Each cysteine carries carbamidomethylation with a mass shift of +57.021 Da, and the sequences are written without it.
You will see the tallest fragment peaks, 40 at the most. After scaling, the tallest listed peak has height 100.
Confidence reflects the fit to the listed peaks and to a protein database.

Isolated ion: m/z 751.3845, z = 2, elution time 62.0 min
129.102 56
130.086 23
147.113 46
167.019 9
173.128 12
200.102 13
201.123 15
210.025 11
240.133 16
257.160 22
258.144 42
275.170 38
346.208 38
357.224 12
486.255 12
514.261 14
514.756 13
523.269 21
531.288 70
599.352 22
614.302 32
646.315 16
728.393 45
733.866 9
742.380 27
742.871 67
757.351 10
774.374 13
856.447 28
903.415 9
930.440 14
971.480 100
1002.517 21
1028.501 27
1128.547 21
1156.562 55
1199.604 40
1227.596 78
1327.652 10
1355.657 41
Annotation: 147.113 -> y1 +K; 275.170 -> y2 +Q; 346.208 -> y3 +A; 531.288 -> y5 +GQ; 646.315 -> y6 +D; 774.374 -> y7 +Q; 903.415 -> y8 +E; 201.123 -> b2 +SL; 357.224 -> b3 +R; 599.352 -> b5 +EL; 728.393 -> b6 +E; 856.447 -> b7 +Q; 971.480 -> b8 +D; 1028.501 -> b9 +G; 514.756 -> b9^2; 1156.562 -> b10 +Q; 1227.596 -> b11 +A; 614.302 -> b11^2; 1355.657 -> b12 +Q; 129.102 -> y1-H2O; 130.086 -> y1-NH3; 257.160 -> y2-H2O; 258.144 -> y2-NH3; 514.261 -> y5-NH3; 757.351 -> y7-NH3; 173.128 -> a2; 1199.604 -> a11; 1327.652 -> a12; 742.380 -> precursor-H2O^2; 742.871 -> precursor-NH3^2; 200.102 -> int(QA)
First choice: SLRELEQDGQAQK [99%]
Modifications: none
Chemical formula: C61H104N20O24
Theoretical neutral mass: 1500.7532 Da
Precursor error: +0.8 ppm
Explained intensity: 89%
Cleavages seen: 10 of 12
Measured neutral mass: 1500.754 Da
Residues whose order the peaks leave open: S1-L2, E4-L5

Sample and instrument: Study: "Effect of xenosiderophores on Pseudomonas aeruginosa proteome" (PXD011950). The sample was sourced from Pseudomonas aeruginosa PAO1. Conditions of this sample: strain: PAO1; material: cell lysate; medium: iron-starvation medium. The protease used was trypsin. Note that the instrument was Q Exactive.